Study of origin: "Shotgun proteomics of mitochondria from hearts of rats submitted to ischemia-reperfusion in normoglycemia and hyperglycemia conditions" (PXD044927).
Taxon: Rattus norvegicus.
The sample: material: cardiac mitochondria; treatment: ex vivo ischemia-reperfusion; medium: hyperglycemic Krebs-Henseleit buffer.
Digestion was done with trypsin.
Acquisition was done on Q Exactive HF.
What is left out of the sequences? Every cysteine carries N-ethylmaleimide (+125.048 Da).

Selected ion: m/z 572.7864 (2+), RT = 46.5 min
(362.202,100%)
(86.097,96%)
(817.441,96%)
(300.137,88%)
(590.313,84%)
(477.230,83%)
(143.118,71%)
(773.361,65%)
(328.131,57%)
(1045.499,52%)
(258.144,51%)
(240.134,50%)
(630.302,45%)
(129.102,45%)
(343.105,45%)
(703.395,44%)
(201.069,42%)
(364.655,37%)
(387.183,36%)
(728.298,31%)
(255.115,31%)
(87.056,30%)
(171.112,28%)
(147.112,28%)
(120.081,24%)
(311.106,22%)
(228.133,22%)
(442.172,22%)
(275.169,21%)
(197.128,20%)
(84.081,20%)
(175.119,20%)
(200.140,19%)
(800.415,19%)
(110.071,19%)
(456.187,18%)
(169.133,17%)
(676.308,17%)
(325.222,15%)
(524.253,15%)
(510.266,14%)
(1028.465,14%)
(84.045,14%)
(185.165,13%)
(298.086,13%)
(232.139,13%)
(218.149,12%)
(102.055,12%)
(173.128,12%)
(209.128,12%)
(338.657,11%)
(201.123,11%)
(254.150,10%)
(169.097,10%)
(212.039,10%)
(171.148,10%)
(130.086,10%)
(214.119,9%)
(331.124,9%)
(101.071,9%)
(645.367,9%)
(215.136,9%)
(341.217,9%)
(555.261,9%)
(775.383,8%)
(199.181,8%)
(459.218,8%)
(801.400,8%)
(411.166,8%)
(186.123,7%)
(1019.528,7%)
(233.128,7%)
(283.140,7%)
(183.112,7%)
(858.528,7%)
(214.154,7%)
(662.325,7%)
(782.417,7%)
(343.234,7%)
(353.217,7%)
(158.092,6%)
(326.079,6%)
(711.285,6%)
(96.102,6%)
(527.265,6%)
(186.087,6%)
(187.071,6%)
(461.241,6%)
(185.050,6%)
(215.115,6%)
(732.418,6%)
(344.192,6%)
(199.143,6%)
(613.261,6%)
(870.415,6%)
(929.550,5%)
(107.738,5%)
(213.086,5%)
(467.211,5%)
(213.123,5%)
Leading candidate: VCNLIDSGAK
Reliability: almost certain
Elemental formula: C48H81N13O17S
Calculated mass: 1143.5594 Da
Precursor error: -1.0 ppm
Bond coverage: 9 of 9
From protein: Methylmalonate-semialdehyde/malonate-semialdehyde dehydrogenase [acylating], mitochondrial (Aldh6a1, Q02253)
Organism: Rattus norvegicus
Observed mass: 1143.558 Da
Residues whose order the peaks leave open: none
Peak labels:
y1: 147.112
y2: 218.149
y3: 275.169
y4: 362.202
y5: 477.230
y6: 590.313
y7: 703.395
y8: 817.441
y9: 1045.499
b2: 328.131
b3: 442.172
b4: 555.261
y1-18: 129.102
y1-17: 130.086
y2-18: 200.140
y2-17: 201.123
y3-17: 258.144
y4-18: 344.192
y5-18: 459.218
y8-17: 800.415
y9-17: 1028.465
a2: 300.137
a4: 527.265
int(NL): 228.133
int(DSGA): 331.124
int(NLI): 341.217
int(CN): 343.105
int(CNL): 456.187
Imm-K-17: 84.081
Imm-L/I: 86.097
Imm-N: 87.056